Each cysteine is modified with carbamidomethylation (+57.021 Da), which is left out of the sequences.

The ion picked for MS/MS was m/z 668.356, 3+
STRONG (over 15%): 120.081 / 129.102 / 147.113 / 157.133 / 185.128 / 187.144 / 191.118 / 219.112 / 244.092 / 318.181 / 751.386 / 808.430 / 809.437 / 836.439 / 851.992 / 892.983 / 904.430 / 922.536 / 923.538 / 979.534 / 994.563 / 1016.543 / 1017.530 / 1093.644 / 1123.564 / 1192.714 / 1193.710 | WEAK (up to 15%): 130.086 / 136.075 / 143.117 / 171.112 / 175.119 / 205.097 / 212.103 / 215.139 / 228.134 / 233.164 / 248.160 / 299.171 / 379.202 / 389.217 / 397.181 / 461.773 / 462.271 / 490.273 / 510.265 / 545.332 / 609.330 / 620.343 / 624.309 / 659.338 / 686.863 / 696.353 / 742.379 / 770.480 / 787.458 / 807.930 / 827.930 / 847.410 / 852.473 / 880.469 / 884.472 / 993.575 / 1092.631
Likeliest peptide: AFIGIENNKPDAIQLMTK
Estimated confidence: very high
Molecular formula: C89H147N23O27S
Matched intensity: 49%
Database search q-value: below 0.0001
Measured neutral mass: 2002.046 Da
Order not fixed by the main ion series: A1-F2, N7-K9, P10-I13, Q14-L15
Fragment annotation:
ion	m/z
y1	147.113
y2	248.160
y3	379.202
y5	620.343
y9	1016.543
y12++	686.863
y13++	751.386
y14++	807.930
y15++	836.439
y16++	892.983
b2	219.112
b4	389.217
y1-H2O	129.102
y1-NH3	130.086
y13-H2O++	742.379
y15-NH3++	827.930
y16-NH3++	884.472
a2	191.118
int IG-CO	143.117
int IG	171.112
int EN	244.092
int FIG	318.181
immonium F	120.081
Looks chimeric with: ALNPNANIVVAPSDHLILK, 3+, precursor 667.05. Ions: b2 185.128, b3 299.171, b5 510.265, b8 808.430, y8 922.536, y9 993.575

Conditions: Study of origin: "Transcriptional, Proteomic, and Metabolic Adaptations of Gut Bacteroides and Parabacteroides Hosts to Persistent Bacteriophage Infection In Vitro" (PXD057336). Protein digestion was performed with trypsin. Instrument: Orbitrap Exploris 480, HCD.